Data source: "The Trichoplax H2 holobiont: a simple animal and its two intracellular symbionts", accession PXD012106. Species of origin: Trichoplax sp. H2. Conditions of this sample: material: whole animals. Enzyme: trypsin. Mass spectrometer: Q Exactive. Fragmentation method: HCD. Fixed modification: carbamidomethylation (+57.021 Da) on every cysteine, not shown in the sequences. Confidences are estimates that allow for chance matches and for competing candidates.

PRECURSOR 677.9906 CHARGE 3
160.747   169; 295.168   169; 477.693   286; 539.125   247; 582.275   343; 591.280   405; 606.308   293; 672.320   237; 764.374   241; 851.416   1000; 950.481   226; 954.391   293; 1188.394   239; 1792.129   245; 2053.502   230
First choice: HRDEEATDKVSGTPSTSSK
How sure: high, 90%
Also possible: n/a
Matched intensity: 72%
Bonds covered: 5 of 18
Source protein: THO complex subunit 2 (TRIADDRAFT_56575, B3RYJ0)
Protein positions: 1274-1292
Ion assignments:
606.31 y6
764.37 y8
851.42 y9
950.48 y10
954.39 b8
477.69 b8^2
591.28 b10^2
582.28 b10-H2O^2
672.32 precursor-NH3^3